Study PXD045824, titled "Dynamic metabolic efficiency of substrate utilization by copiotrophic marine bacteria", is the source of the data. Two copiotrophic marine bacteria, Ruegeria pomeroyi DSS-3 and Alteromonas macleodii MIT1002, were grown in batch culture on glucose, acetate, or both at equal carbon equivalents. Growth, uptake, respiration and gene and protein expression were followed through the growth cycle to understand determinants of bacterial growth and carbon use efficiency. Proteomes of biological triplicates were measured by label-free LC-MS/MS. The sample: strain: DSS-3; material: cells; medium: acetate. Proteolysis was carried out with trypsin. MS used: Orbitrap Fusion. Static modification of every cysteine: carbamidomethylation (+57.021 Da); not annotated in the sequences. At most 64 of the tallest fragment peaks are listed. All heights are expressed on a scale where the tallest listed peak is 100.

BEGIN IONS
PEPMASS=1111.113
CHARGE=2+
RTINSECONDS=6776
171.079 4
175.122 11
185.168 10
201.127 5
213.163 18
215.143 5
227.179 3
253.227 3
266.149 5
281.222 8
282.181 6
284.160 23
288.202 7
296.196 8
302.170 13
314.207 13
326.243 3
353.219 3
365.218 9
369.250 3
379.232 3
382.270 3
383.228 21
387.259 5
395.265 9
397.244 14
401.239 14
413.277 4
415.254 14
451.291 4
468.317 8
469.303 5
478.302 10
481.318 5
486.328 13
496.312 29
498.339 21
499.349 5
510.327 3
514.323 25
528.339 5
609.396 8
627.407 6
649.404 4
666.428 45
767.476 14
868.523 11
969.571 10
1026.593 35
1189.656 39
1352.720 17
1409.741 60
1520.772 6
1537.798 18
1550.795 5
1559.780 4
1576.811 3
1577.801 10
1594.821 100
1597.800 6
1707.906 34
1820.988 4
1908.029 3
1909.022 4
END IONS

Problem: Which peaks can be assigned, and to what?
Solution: 1594.82 -> y15 | 1409.74 -> y13 | 666.43 -> y6 | 1189.66 -> y11 | 1026.59 -> y10 | 1707.91 -> y16 | 496.31 -> b5-H2O | 514.32 -> b5 | 284.16 -> int LTS-H2O | 383.23 -> b4-H2O | 498.34 -> y4 | 1537.80 -> y14 | 1352.72 -> y12 | 401.24 -> b4 | 415.25 -> int LTSL | 767.48 -> y7 | 302.17 -> int LTS | 314.21 -> b3 | 486.33 -> a5 | 868.52 -> y8 | 969.57 -> y9 | 1577.80 -> y15-NH3 | 395.27 -> int APIL | 609.40 -> b6-H2O | 296.20 -> b3-H2O | 288.20 -> y2 | 1520.77 -> y14-NH3 | 282.18 -> int API | 627.41 -> b6 | 266.15 -> int PAP | 649.40 -> y6-NH3 | 1820.99 -> y17 | 1909.02 -> y18 iso1 | 1576.81 -> y15-H2O | 1908.03 -> y18 | 379.23 -> int PAPI

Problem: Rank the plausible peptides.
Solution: VLTSLIGQGYYGTTTPAPILR
Est. probability: 99%
Lower-ranked matches: -

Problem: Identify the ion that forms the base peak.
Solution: m/z 1594.821 is due to y15, that is, the last 15 residues (GQGYYGTTTPAPILR), charge 1+.

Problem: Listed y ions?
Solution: y2, y4, y6, y7, y8, y9, y10, y11, y12, y13, y14, y15, y16, y17 and y18.

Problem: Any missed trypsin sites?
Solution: No site was missed.

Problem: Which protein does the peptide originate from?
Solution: Glycine dehydrogenase (decarboxylating) (gcvP, Q5LLG8, Ruegeria pomeroyi), residues 80 to 100.